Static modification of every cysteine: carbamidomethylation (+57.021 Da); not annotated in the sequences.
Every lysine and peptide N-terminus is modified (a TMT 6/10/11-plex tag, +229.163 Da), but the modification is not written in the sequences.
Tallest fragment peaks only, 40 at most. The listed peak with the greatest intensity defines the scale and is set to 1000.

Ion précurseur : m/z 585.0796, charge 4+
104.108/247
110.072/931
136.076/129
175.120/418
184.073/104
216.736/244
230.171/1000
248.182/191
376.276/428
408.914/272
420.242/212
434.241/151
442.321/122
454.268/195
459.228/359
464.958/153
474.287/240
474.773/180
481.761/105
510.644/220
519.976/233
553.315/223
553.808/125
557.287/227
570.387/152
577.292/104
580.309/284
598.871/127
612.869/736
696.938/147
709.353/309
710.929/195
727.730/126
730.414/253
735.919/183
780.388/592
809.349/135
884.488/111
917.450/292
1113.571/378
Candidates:
1. VLQCHKPVHAEYLER, probability 99%
PTMs: only the fixed ones | Mass error: +2.7 ppm | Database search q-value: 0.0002 | Neutral mass: 2336.289 Da | Order not shown by the fragments: V1-L2, P7-V8, Y12-E14
Explained peaks:
y1 +R	175.120
y4 +YLE	580.309
y5 +E	709.353
y6 +A	780.388
y7 +H	917.450
y7(2+)	459.228
y9 +PV	1113.571
y9(2+)	557.287
y10(2+) +K	735.919
b2 +VL	442.321
b3 +Q	570.387
b4 +C	730.414
b5(2+) +H	434.241
b6(2+) +K	612.869
b6(3+)	408.914
b8(2+) +PV	710.929
b8(3+)	474.287
b9(3+) +H	519.976
Imm-H	110.072
Imm-Y	136.076
cleaved tag	230.171

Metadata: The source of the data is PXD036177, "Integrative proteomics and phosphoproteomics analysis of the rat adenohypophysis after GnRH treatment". The material is from Rattus norvegicus. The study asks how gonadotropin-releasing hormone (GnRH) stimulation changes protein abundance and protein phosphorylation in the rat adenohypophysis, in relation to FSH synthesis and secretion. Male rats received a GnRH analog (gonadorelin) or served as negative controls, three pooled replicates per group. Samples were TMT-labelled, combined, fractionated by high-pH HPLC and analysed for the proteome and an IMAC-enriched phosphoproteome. Conditions of this sample: material: adenohypophysis; multiplexed conditions: negative control and GnRH (gonadorelin) treated. Protein cleavage by trypsin. Fragment spectra were generated by HCD and measured on Q Exactive HF.